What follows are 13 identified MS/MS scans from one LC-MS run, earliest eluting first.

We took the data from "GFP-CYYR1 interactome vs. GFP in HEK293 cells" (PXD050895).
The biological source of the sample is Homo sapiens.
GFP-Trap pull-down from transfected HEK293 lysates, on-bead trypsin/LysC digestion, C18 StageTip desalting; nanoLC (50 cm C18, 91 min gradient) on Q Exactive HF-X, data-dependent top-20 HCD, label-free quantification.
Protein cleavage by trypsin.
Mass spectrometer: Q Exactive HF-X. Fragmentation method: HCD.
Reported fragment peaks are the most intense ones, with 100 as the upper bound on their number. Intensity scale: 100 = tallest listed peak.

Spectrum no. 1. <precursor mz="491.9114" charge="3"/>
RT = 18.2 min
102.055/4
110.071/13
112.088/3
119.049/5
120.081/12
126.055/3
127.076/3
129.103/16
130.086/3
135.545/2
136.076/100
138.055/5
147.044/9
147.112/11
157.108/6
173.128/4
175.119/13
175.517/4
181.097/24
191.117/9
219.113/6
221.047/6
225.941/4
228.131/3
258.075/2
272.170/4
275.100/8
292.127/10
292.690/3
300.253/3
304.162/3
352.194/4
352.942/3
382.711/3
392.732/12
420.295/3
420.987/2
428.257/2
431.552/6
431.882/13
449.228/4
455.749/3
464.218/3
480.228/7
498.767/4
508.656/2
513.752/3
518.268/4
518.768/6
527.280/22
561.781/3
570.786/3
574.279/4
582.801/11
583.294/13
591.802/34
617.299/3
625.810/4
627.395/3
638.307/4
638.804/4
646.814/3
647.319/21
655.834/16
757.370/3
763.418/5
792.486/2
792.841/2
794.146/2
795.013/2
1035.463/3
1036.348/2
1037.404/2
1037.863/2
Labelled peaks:
175.119: y1
272.170: y2
292.690: y4++
392.732: y6++
498.767: y8++
527.280: y9++
591.802: y10++
655.834: y11++
292.127: b2
157.108: y1-H2O
518.268: y9-H2O++
518.768: y9-NH3++
582.801: y10-H2O++
583.294: y10-NH3++
646.814: y11-H2O++
647.319: y11-NH3++
275.100: b2-NH3
102.055: imm(E)
112.088: imm(R-NH3)
136.076: imm(Y)
Sequences that fit: {"YQEGPDAERRPR": "very high, 99%"}

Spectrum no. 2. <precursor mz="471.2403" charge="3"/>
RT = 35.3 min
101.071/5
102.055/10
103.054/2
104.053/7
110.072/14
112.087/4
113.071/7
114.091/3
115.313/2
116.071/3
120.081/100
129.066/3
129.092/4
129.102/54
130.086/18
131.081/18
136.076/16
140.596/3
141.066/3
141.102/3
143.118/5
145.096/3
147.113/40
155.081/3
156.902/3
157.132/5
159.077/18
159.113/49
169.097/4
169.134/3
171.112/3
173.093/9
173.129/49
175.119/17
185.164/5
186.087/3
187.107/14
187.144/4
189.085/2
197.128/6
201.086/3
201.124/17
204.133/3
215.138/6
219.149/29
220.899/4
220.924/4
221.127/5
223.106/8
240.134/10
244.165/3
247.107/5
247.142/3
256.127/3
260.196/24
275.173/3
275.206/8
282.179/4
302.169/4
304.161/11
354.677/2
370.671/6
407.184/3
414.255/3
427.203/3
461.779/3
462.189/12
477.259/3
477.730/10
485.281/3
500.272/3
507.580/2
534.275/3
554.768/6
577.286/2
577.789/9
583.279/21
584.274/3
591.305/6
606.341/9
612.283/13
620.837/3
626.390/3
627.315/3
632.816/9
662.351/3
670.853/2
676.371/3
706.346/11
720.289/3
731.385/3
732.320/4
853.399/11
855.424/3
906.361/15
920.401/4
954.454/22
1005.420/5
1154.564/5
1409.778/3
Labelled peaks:
147.113: y1
275.206: y2
477.259: y4
591.305: y5
706.346: y6
853.399: y7
427.203: y7++
954.454: y8
477.730: y8++
534.275: y9++
1154.564: y10
577.789: y10++
627.315: y11++
159.077: b2
129.102: y1-H2O
130.086: y1-NH3
187.107: y3-NH3++
141.066: b2-H2O
240.134: b3-H2O
131.081: a2
302.169: internal SIT
120.081: imm(F)
Sequences that fit: {"ASVSITFDNSDKK": "very high, 99%"}

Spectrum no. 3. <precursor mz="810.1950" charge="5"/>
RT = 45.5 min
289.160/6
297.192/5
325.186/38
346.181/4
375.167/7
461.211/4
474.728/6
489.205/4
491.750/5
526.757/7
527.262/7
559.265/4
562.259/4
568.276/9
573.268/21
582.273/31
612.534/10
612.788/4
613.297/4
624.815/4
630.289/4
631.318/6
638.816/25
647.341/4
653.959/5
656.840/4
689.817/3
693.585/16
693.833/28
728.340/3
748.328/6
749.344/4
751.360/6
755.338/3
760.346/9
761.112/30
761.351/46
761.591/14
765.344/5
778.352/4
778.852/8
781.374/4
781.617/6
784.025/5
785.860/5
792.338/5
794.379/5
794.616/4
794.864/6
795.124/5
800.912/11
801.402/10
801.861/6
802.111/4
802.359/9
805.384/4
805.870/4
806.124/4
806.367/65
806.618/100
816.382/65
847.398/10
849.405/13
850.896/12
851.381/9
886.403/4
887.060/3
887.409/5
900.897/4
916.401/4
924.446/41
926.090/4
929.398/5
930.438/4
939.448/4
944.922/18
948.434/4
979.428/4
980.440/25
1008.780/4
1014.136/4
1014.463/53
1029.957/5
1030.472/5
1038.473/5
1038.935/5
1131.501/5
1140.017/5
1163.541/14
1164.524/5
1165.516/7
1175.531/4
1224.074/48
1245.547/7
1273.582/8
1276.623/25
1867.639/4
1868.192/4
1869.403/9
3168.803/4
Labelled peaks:
289.160: y3
647.341: y6
939.448: y8
792.338: y13++
1140.017: y21++
760.346: y21+++
1175.531: y22++
784.025: y22+++
1224.074: y23++
816.382: y23+++
1273.582: y24++
849.405: y24+++
924.446: y26+++
748.328: b7
847.398: b8
948.434: b9
474.728: b9++
1163.541: b11
582.273: b11++
1276.623: b12
638.816: b12++
751.360: b14++
800.912: b15++
1038.473: y18-H2O++
1131.501: y21-NH3++
930.438: b9-H2O
573.268: b11-H2O++
630.289: b12-NH3++
325.186: internal PQV
Sequences that fit: {"SDVTHHAVTSQLPQVPAGAGSRPIGEQEEEEYETKGGR": "high, 90%"}

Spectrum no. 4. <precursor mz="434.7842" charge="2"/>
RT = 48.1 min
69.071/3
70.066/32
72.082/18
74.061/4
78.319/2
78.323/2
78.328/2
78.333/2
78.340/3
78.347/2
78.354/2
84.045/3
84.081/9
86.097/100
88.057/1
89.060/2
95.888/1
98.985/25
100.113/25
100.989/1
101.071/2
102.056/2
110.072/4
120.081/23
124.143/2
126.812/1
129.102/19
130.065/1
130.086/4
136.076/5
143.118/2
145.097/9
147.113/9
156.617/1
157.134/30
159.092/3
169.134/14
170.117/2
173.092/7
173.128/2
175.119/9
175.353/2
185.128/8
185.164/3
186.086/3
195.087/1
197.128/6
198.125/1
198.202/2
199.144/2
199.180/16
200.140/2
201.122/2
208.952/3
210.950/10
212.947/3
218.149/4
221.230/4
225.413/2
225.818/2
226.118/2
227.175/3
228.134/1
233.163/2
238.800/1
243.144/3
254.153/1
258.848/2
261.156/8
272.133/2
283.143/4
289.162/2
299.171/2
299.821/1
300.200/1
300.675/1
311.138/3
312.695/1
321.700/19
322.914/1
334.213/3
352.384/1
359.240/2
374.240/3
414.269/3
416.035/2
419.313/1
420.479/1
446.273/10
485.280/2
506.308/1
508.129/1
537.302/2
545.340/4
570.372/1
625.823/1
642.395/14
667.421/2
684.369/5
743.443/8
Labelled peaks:
175.119: y1
359.240: y3
446.273: y4
545.340: y5
642.395: y6
321.700: y6++
227.175: b2
312.695: y6-H2O++
199.180: a2
70.066: imm(P)
72.082: imm(V)
86.097: imm(L/I)
Sequences that fit: {"ILPVSAIR": "high, 95%"}

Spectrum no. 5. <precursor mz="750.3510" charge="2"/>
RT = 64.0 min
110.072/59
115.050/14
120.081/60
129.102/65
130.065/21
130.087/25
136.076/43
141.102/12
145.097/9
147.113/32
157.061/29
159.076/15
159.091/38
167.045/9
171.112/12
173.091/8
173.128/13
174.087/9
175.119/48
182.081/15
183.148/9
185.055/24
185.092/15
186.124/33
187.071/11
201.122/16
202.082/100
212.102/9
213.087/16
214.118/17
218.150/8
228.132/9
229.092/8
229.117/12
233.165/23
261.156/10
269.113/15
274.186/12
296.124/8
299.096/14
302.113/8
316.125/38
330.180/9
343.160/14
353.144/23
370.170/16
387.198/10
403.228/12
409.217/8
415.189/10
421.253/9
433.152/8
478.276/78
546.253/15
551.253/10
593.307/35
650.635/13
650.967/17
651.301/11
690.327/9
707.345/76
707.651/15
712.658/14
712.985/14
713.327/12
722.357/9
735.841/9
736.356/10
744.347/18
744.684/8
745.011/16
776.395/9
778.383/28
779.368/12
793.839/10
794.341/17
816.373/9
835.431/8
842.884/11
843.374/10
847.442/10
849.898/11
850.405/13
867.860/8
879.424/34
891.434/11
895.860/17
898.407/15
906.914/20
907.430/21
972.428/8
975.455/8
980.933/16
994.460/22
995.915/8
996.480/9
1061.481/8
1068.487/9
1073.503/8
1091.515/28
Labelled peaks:
175.119: y1
551.253: b6
778.383: b8
907.430: b9
994.460: b10
1091.515: b11
690.327: b7-NH3
1073.503: b11-H2O
110.072: imm(H)
Sequences that fit: {"HSAGTPRAESPM(+15.99)SR": "high, 95%"}
Probably mixed in: SNNVEMDWVLKHTGPNSPDTANDGFVR, 4+, precursor 750.85. Ions: b2 202.082, y2 274.186, b3 316.125, b4 415.189, y3 421.253, y4 478.276, y6 707.345, y8 879.424

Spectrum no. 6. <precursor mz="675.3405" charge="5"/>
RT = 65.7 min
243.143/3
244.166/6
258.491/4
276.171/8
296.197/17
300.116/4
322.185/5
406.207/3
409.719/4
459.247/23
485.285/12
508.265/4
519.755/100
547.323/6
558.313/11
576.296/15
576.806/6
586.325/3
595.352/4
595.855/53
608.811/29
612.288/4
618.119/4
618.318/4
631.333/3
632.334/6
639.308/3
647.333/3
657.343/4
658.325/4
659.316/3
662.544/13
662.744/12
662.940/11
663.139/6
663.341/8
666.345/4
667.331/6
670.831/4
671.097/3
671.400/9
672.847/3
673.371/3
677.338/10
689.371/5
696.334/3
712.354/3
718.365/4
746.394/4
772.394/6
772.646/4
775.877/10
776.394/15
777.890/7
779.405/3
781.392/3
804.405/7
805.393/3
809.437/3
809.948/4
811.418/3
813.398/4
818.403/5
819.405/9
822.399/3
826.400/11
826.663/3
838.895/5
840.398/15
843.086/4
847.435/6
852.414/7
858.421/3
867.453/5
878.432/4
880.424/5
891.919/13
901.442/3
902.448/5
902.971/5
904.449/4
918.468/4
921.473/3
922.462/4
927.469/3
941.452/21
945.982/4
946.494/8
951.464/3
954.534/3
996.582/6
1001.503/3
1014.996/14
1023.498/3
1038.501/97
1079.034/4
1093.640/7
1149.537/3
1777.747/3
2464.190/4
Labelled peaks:
322.185: y2
459.247: y3
558.313: y4
671.400: y5
409.719: y6++
608.811: y10++
406.207: y10+++
672.847: y11++
746.394: y12++
612.288: b12++
718.365: b14++
775.877: b15++
826.400: b16++
891.919: b17++
941.452: b18++
1014.996: b19++
1079.034: b20++
819.405: b23+++
852.414: b24+++
901.442: b25+++
576.806: y10-CH4SO++
902.971: y15-H2O++
805.393: b9-H2O
662.544: parent-CH4SO^5
300.116: internal PSD
662.744: parent-CH4SO^5 M+1
662.940: parent-CH4SO^5 M+2
663.139: parent-CH4SO^5 M+3
Sequences that fit: {"ASEPAGGPRREDIVDTMVFKPSDVM(+15.99)LVHFR": "high, 90%"}

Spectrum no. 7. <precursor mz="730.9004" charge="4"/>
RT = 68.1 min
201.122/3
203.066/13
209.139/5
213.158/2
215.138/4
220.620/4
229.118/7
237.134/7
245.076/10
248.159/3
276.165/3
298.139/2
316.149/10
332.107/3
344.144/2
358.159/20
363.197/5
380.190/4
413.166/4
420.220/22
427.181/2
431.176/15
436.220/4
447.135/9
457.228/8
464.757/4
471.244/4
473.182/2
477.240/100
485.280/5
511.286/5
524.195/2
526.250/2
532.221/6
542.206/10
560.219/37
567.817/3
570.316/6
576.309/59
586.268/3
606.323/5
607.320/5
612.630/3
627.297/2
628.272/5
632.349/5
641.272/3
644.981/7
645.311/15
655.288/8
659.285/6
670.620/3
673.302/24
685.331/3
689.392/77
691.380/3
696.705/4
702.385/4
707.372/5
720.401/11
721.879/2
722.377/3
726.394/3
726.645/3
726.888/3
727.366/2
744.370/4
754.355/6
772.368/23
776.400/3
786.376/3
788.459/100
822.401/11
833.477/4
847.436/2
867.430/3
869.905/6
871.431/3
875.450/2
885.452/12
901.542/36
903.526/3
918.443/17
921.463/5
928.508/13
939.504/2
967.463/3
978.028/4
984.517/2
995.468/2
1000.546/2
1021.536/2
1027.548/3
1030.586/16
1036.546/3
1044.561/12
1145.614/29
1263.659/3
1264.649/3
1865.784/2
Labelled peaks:
248.159: y2
436.220: y4
606.323: y6
707.372: y7
822.401: y8
921.463: y9
1044.561: y19++
696.705: y19+++
380.190: b3
607.320: b5
720.401: b6
833.477: b7
702.385: b6-H2O
1027.548: b9-NH3
215.138: a2
726.394: parent-H2O++++
726.645: parent-NH3++++
Sequences that fit: {"ELHINLIPNKQDRTLTIVDTGIGMTK": "high, 90%"}
Probably mixed in: SDIDEIVLVGGSTR, 2+, precursor 730.88. Ions: b2 203.066, y2 276.165, b3 316.149, y3 363.197, y4 420.220, b4 431.176, y5 477.240, b5 560.219, y6 576.309, b6 673.302, y7 689.392, b7 772.368, y8 788.459, b8 885.452, y9 901.542, b9 984.517, y10 1030.586, y11 1145.614

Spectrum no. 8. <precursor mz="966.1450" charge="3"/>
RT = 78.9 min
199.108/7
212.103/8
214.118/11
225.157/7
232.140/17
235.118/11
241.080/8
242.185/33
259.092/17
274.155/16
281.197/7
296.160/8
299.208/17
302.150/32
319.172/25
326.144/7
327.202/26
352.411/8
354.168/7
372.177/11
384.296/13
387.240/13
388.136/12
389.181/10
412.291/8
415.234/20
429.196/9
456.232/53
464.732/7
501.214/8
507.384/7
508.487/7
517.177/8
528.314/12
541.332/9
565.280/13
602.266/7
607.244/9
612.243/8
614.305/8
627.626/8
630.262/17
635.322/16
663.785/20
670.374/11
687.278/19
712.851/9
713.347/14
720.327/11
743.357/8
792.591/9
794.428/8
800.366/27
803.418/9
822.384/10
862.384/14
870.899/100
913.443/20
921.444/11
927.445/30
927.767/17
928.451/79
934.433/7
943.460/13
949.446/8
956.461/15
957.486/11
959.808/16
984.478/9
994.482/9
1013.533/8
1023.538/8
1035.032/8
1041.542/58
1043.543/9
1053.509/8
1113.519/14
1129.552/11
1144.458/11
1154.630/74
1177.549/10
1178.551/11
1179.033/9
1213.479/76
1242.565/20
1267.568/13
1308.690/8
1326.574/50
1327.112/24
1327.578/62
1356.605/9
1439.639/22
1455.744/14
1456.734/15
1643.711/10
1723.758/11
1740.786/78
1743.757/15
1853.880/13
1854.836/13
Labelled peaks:
232.140: y2
319.172: y3
456.232: y4
1178.551: y21++
242.185: b2
299.208: b3
412.291: b4
541.332: b5
670.374: b6
928.451: b8
464.732: b8++
1041.542: b9
1154.630: b10
1308.690: b12
1455.744: b13
302.150: y3-NH3
225.157: b2-NH3
281.197: b3-H2O
1023.538: b9-H2O
384.296: a4
326.144: internal PNN
372.177: internal IEE
388.136: internal EEE
415.234: internal LPGF
429.196: internal GIEE
501.214: internal IEEE
517.177: internal EEEE
528.314: internal PGFIL
Sequences that fit: {"LKGIEEEEILPGFILCDPNNLCHSGR": "very high, 99%"}

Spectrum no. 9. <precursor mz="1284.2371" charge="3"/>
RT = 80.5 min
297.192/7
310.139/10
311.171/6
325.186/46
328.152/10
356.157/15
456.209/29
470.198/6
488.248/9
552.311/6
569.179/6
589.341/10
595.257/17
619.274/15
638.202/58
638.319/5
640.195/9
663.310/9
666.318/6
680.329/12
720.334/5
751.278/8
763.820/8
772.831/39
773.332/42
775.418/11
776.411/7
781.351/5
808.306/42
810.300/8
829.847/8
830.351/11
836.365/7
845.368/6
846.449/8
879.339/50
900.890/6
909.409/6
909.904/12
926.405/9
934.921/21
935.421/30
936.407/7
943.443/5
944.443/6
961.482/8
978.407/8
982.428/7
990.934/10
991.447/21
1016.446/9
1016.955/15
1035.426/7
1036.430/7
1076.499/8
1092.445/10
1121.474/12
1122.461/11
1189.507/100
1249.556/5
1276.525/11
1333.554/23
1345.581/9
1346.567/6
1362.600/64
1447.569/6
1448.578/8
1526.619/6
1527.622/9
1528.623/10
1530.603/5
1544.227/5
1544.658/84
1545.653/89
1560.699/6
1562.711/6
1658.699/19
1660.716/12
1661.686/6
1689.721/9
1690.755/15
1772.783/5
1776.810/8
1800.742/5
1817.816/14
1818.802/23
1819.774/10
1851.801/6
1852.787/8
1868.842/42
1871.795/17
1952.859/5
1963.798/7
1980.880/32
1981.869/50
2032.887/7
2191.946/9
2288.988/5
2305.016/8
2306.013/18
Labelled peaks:
1660.716: y18
589.341: b6
775.418: b7
846.449: b8
961.482: b9
1076.499: b10
1362.600: b13
1560.699: b15
1689.721: b16
845.368: b16++
1817.816: b17
909.409: b17++
1980.880: b18
990.934: b18++
2305.016: b21
1528.623: y17-H2O
1345.581: b13-NH3
836.365: b16-H2O++
1800.742: b17-NH3
900.890: b17-NH3++
1963.798: b18-NH3
982.428: b18-NH3++
1249.556: b23-H2O++
1952.859: a18
909.904: b17++ M+1
1981.869: b18 M+1
2306.013: b21 M+1
Sequences that fit: {"GLAPLHWADDDGNPTEQYPLNPNGSPGGVAGICSCDGR": "high, 90%"}

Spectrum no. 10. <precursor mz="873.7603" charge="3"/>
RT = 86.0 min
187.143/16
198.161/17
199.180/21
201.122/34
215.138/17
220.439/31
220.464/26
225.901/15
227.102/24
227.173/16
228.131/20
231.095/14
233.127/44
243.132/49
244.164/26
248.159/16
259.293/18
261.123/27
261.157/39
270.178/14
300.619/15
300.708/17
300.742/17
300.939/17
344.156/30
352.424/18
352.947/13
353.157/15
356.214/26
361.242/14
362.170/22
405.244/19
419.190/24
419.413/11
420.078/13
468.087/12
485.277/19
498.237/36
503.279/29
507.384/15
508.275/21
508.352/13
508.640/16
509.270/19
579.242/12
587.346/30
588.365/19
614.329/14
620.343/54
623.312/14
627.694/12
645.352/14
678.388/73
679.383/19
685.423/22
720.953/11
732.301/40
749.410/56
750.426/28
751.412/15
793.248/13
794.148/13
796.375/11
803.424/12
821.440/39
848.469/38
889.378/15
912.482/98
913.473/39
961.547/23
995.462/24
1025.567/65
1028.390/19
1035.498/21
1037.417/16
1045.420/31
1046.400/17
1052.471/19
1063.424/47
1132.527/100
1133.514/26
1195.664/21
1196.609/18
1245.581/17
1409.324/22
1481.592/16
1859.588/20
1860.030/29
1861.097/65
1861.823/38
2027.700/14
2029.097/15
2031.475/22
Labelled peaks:
248.159: y2
361.242: y3
508.275: y4
678.388: y6
749.410: y7
912.482: y8
1025.567: y9
1195.664: y11
201.122: b2
1063.424: b10
1481.592: b14
685.423: y7-CH4SO
913.473: y17-H2O++
1045.420: b10-H2O
1046.400: b10-NH3
344.156: internal TPY-H2O
362.170: internal TPY
419.190: internal GTPY
645.352: internal PYTGIL
Sequences that fit: {"TVDGM(+15.99)QQEGTPYTGILYAGIM(+15.99)LTK": "high, 90%"}
Probably mixed in: LELFLPEEYPMAAPK, 2+, precursor 874.45. Ions: b2 243.132, y2 244.164, b3 356.214, b4 503.279, y6 614.329, y10 1132.527

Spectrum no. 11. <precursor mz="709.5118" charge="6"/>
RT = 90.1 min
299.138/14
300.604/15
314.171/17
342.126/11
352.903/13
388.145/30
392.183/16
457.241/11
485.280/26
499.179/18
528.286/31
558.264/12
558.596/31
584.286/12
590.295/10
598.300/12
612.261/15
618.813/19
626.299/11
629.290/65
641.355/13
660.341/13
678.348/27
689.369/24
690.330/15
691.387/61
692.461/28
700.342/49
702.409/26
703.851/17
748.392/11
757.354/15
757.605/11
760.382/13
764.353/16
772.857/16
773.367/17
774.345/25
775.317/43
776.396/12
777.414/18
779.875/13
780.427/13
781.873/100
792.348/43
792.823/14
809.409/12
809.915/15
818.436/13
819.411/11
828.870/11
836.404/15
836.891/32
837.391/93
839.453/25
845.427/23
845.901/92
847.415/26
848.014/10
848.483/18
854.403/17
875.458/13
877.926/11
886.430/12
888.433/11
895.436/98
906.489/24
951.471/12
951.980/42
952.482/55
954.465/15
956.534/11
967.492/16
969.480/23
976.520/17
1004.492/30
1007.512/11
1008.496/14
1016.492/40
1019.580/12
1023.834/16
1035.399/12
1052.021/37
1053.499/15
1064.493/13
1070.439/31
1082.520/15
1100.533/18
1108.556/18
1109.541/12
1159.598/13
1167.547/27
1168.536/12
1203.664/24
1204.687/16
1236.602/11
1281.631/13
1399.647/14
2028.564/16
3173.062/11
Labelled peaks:
702.409: y6
976.520: y8
1236.602: y10
618.813: y10++
700.342: y11++
781.873: y12++
845.901: y13++
895.436: y14++
951.980: y15++
1016.492: y16++
1052.021: y17++
1108.556: y18++
969.480: y25+++
1023.834: y26+++
457.241: b4
629.290: b6
792.348: b7
1070.439: b9
1281.631: b23++
772.857: y12-H2O++
773.367: y12-NH3++
836.891: y13-H2O++
837.391: y13-NH3++
886.430: y14-H2O++
1007.512: y16-H2O++
612.261: b6-NH3
774.345: b7-H2O
775.317: b7-NH3
764.353: a7
314.171: internal LAE
388.145: internal NTGD
392.183: internal YDL
499.179: internal GDYY
952.482: y15++ M+1
Sequences that fit: {"IQNTGDYYDLYGGEKFATLAELVQYYMEHHGQLKEK": "high, 90%"}

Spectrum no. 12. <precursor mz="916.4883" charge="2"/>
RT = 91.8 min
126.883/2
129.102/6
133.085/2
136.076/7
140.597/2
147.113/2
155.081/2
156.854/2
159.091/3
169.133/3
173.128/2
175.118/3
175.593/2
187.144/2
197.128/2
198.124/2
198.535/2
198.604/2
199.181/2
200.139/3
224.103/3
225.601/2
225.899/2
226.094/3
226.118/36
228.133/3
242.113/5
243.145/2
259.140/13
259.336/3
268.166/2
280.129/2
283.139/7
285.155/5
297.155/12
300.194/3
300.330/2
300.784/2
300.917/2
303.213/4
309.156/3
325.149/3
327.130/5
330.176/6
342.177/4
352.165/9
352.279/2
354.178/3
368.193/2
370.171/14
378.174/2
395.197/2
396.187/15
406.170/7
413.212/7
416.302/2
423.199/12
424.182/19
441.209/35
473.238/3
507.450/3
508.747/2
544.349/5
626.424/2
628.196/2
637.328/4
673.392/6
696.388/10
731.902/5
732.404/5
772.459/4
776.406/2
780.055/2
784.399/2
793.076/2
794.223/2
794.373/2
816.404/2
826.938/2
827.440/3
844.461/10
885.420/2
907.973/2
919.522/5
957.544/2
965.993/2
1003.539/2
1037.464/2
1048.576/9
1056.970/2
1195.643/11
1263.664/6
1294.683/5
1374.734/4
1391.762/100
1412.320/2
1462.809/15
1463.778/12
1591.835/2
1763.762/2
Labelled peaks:
147.113: y1
303.213: y2
416.302: y3
1374.734: y12
129.102: y1-H2O
198.124: b2-H2O
907.973: parent-NH3++
Sequences that fit: {"KSLELNPNNSTAM(+15.99)LRK": "high, 90%"}

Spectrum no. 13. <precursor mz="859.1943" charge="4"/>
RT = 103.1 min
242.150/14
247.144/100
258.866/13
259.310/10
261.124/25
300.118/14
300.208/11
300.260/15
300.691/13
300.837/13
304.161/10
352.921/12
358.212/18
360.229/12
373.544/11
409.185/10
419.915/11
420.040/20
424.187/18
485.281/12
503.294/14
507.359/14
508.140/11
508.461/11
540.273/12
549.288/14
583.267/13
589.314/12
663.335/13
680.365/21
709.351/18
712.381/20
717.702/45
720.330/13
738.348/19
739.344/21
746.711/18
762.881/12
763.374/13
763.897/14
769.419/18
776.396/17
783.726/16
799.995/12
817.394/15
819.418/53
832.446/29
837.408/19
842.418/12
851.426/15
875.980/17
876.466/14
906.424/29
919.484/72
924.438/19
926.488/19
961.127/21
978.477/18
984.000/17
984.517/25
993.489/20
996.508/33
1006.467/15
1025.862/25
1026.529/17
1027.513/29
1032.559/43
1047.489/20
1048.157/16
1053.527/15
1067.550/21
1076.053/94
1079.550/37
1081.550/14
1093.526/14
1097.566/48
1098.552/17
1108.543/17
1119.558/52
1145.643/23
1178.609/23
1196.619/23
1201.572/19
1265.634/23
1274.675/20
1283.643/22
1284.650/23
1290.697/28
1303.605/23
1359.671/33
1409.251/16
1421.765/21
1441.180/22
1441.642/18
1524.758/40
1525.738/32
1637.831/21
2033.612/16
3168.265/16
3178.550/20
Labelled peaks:
304.161: y2
503.294: y4
832.446: y7
919.484: y8
1032.559: y9
1145.643: y10
1274.675: y11
1421.765: y12
1524.758: y13
762.881: y13++
1637.831: y14
819.418: y14++
875.980: y15++
926.488: y16++
984.000: y17++
1027.513: y18++
1076.053: y19++
717.702: y19+++
1119.558: y20++
746.711: y20+++
247.144: b2
360.229: b3
996.508: b9
1097.566: b10
549.288: b10++
1196.619: b11
1283.643: b12
842.418: b16++
1201.572: b22++
485.281: y4-H2O
1067.550: y19-NH3++
1079.550: b10-H2O
540.273: b10-H2O++
1178.609: b11-H2O
1265.634: b12-H2O
300.118: internal PSD
358.212: internal FLP
1284.650: b12 M+1
Sequences that fit: {"VFLPSHSLDTVSPSDTLLCFELLSSELAKER": "very high, 99%"}